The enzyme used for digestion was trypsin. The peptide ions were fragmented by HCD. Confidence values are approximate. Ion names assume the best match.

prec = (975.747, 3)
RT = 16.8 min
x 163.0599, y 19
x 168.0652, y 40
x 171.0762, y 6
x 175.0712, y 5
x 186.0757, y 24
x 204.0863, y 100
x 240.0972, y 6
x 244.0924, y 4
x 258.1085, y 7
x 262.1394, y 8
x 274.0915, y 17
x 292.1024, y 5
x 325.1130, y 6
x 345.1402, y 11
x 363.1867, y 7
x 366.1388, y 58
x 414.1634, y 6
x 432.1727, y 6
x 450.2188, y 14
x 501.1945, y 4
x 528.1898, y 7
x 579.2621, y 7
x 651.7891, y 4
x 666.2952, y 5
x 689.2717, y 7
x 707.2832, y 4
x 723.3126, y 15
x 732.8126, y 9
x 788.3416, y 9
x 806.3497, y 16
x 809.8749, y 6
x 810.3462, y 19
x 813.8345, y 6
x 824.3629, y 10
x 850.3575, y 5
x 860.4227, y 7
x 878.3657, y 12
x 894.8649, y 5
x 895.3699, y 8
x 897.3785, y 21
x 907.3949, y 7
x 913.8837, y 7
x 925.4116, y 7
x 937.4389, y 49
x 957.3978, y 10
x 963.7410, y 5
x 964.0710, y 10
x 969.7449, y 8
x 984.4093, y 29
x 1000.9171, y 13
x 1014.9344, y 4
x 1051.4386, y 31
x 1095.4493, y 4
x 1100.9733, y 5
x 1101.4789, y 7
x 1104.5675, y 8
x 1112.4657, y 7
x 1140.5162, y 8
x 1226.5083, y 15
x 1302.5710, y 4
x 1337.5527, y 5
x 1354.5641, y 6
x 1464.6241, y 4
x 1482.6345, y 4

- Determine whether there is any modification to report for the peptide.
  No, there is none to report.

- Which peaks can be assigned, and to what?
  y2 (262.14), y3 (363.19), y4 (450.22), y5 (579.26), y6 (666.30), y7 (723.31), y8 (810.35), y9 (897.38), y10 (984.41), y11 (1112.47), y12 (1226.51), y13 (1354.56), y14 (1482.63), y17^2 (878.37), y18^2 (913.88), y19^2 (957.40), y20^2 (1000.92), y21^2 (1051.44), y22^2 (1100.97), b2 (175.07), b9 (824.36), b10 (925.41), y11-NH3 (1095.45), y13-NH3 (1337.55), y14-H2O (1464.62), y14-H2O^2 (732.81), b3-H2O (244.09), b4-H2O (345.14), b5-H2O (432.17), b8-H2O (707.28), b10-H2O (907.39), precursor-H2O^3 (969.74), internal EQ-H2O (240.10), internal EQ (258.11), y22^2+i (1101.48)

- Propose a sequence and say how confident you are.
    SSSTSSSTVTSSAGSEQQNQSSSGSESTDK, probability 0.99

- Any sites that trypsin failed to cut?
  No.